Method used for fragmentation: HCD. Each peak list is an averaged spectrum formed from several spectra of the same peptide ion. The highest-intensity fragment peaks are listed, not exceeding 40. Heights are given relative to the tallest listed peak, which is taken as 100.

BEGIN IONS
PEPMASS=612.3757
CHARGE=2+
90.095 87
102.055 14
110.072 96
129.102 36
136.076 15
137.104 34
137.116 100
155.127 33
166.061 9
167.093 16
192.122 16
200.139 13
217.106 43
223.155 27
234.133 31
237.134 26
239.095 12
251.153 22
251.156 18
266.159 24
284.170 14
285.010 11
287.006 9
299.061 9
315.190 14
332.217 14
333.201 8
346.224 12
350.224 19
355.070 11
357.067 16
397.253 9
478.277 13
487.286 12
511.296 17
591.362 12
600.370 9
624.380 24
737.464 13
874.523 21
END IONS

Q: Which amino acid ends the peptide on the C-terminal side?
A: K = lysine.

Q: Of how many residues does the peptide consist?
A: Residue count: 10.

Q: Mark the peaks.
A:
* 155.127 = y1
* 284.170 = y2
* 397.253 = y3
* 511.296 = y4
* 624.380 = y5
* 737.464 = y6
* 874.523 = y7
* 251.156 = b2
* 350.224 = b3
* 487.286 = b4
* 600.370 = b5
* 137.116 = y1-H2O
* 266.159 = y2-H2O
* 234.133 = b2-NH3
* 332.217 = b3-H2O
* 333.201 = b3-NH3
* 223.155 = HI-CO internal
* 237.134 = VH internal
* 251.153 = HI internal
* 478.277 = HIIN internal
* 102.055 = immonium E
* 110.072 = immonium H

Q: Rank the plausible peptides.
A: NK[Label:13C(6)15N(2)]VHIINLEK[Label:13C(6)15N(2)] (prob. 0.99)